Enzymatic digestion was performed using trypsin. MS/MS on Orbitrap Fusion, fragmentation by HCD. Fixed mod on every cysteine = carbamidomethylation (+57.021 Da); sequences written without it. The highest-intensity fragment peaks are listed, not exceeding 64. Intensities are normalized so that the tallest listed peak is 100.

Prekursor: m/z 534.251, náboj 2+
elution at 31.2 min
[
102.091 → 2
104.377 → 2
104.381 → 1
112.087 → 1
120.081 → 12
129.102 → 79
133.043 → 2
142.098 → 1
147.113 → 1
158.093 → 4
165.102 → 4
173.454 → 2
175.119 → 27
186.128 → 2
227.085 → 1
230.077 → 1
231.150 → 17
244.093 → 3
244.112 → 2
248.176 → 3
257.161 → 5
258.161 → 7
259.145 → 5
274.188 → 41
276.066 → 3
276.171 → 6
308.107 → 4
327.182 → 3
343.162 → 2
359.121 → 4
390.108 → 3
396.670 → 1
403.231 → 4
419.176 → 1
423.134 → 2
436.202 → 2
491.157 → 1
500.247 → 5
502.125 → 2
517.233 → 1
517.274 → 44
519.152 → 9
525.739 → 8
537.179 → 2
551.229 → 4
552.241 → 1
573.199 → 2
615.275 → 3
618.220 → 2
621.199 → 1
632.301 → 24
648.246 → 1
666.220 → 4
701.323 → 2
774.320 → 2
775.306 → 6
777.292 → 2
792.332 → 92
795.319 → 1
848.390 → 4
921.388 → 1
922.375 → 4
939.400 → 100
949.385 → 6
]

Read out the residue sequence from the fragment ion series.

Precursor m/z 534.251, charge 2+, neutral mass 1066.487 Da.

The y ladder begins at 19.018 (water plus a proton) and is read from the C-terminus:
y1 175.119: +156.101 = R
y2 274.188: +99.069 = V
y3 403.231: +129.043 = E
y4 517.274: +114.043 = N
y5 632.301: +115.027 = D
y6 792.332: +160.031 = C(+57.02)
y7 939.400: +147.068 = F
End of the y ladder to MH+: 128.09 = K

b series, N-terminal end first, starting from the mass of a proton (1.007):
b2 276.171: +275.164 = possibly F + K (order not shown)
b3 436.202: +160.031 = C(+57.02)
b4 551.229: +115.027 = D

matched_peptide = KFCDNEVR; calculated_mass = 1066.487 Da.

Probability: 0.99
Peak labels:
* 112.087 = imm. R-NH3
* 120.081 = imm. F
* 133.043 = imm. C(cam)
* 158.093 = y1-NH3
* 175.119 = y1
* 230.077 = int(DN)
* 244.093 = int(NE)
* 248.176 = a2
* 257.161 = y2-NH3
* 258.161 = b2-H2O
* 274.188 = y2
* 276.066 = int(CD)
* 276.171 = b2
* 308.107 = int(FC)
* 343.162 = int(NEV)
* 359.121 = int(DNE)
* 390.108 = int(CDN)
* 396.670 = y6++
* 403.231 = y3
* 419.176 = b3-NH3
* 423.134 = int(FCD)
* 436.202 = b3
* 500.247 = y4-NH3
* 517.274 = y4
* 519.152 = int(CDNE)
* 525.739 = precursor-NH3++
* 537.179 = int(FCDN)
* 551.229 = b4
* 615.275 = y5-NH3
* 632.301 = y5
* 648.246 = b5-NH3
* 774.320 = y6-H2O
* 775.306 = y6-NH3
* 777.292 = b6-NH3
* 792.332 = y6
* 921.388 = y7-H2O
* 922.375 = y7-NH3
* 939.400 = y7